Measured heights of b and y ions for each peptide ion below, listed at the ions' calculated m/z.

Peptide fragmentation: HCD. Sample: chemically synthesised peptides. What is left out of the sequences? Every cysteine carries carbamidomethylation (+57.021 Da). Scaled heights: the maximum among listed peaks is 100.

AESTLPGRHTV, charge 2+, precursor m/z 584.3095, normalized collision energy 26
{201.087, 13} b2
{219.134, 3} y2
{389.167, 5} b4
{484.270, 15} y9^2+
{502.251, 8} b5
{525.770, 10} b10^2+
{666.368, 100} y6
{779.452, 13} y7
{880.500, 7} y8
{949.485, 7} b9
{967.532, 15} y9

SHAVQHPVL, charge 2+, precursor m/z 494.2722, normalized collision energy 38
{132.102, 1} y1
{198.106, 2} b4^2+
{225.098, 100} b2
{231.170, 10} y2
{296.135, 47} b3
{328.223, 23} y3
{330.664, 22} b6^2+
{379.191, 4} b7^2+
{395.204, 26} b4
{450.756, 2} y8^2+
{465.282, 7} y4
{523.262, 35} b5
{660.321, 29} b6
{692.409, 2} y6
{763.446, 8} y7

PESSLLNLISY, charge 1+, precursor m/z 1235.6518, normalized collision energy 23
{314.135, 2} b3
{401.167, 1} b4
{514.251, 6} b5
{609.324, 5} y5
{627.335, 26} b6
{722.408, 5} y6
{741.378, 17} b7
{835.492, 2} y7
{854.462, 69} b8
{922.524, 4} y8
{967.546, 100} b9
{1009.556, 3} y9
{1054.578, 33} b10

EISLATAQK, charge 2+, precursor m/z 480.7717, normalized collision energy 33
{147.113, 13} y1
{243.134, 10} b2
{275.171, 20} y2
{346.208, 24} y3
{447.256, 42} y4
{518.293, 100} y5
{631.377, 25} y6
{718.409, 99} y7
{831.493, 27} y8

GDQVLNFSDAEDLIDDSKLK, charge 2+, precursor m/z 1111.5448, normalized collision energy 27
{147.113, 6} y1
{173.056, 5} b2
{260.197, 14} y2
{301.114, 88} b3
{388.292, 6} y3
{400.183, 82} b4
{475.324, 35} y4
{513.267, 50} b5
{590.351, 31} y5
{627.310, 16} b6
{705.378, 44} y6
{774.378, 32} b7
{798.394, 5} y14^2+
{818.462, 23} y7
{855.415, 23} y15^2+
{861.410, 7} b8
{911.957, 42} y16^2+
{931.546, 35} y8
{961.491, 21} y17^2+
{976.437, 11} b9
{1025.521, 31} y18^2+
{1038.492, 5} b19^2+
{1046.573, 30} y9
{1083.034, 3} y19^2+
{1175.615, 21} y10
{1246.652, 43} y11
{1291.544, 7} b12
{1361.679, 35} y12
{1404.628, 8} b13
{1448.712, 100} y13
{1517.712, 8} b14
{1595.780, 52} y14
{1632.739, 4} b15
{1709.823, 76} y15
{1747.766, 3} b16
{1822.907, 37} y16

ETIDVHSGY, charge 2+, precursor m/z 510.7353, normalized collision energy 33
{182.081, 34} y1
{231.098, 12} b2
{239.103, 5} y2
{326.135, 4} y3
{395.690, 8} y7^2+
{463.194, 62} y4
{562.262, 33} y5
{677.289, 100} y6
{695.336, 6} b6
{790.373, 29} y7
{891.421, 3} y8

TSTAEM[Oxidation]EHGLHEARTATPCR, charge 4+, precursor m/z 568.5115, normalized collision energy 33
{175.119, 17} y1
{189.087, 43} b2
{400.196, 3} y10^3+
{456.898, 3} y12^3+
{466.740, 70} y8^2+
{490.214, 3} b5
{502.585, 33} y13^3+
{531.261, 17} y9^2+
{545.599, 9} y14^3+
{594.611, 38} y15^3+
{599.791, 33} y10^2+
{604.287, 4} y5
{637.625, 51} y16^3+
{661.304, 99} y17^3+
{684.844, 79} y12^2+
{694.986, 100} y18^3+
{705.335, 6} y6
{723.997, 43} y19^3+
{753.373, 63} y13^2+
{817.894, 34} y14^2+
{891.412, 18} y15^2+
{955.933, 11} y16^2+

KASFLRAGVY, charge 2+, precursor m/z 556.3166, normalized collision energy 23
{182.081, 24} y1
{200.139, 36} b2
{281.150, 5} y2
{287.171, 8} b3
{387.735, 1} b7^2+
{409.208, 1} y4
{416.245, 3} b8^2+
{434.240, 4} b4
{465.780, 100} b9^2+
{492.269, 3} y9^2+
{547.324, 67} b5
{565.309, 11} y5
{678.393, 12} y6
{703.425, 4} b6
{825.462, 11} y7
{831.484, 1} b8
{912.494, 68} y8
{930.552, 8} b9
{983.531, 75} y9

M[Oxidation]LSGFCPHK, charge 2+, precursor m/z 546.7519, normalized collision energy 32
{147.113, 8} y1
{261.127, 32} b2
{284.172, 13} y2
{348.159, 7} b3
{381.224, 44} y3
{405.180, 2} b4
{416.692, 3} y7^2+
{473.234, 2} y8^2+
{541.255, 10} y4
{688.324, 7} y5
{745.345, 32} y6
{809.332, 2} b7
{832.377, 100} y7
{945.461, 13} y8

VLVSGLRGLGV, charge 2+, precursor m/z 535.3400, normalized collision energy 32
{118.086, 1} y1
{175.108, 4} y2
{213.160, 54} b2
{312.228, 4} b3
{399.260, 1} b4
{429.264, 2} y9^2+
{501.314, 2} y5
{614.398, 4} y6
{671.420, 23} y7
{725.467, 2} b7
{758.452, 91} y8
{782.488, 1} b8
{857.520, 100} y9
{895.572, 3} b9
{952.594, 2} b10
{970.604, 11} y10

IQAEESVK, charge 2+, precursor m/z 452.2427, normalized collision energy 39
{147.113, 100} y1
{242.150, 30} b2
{246.181, 49} y2
{333.213, 43} y3
{462.256, 22} y4
{591.298, 15} y5
{662.336, 43} y6
{790.394, 13} y7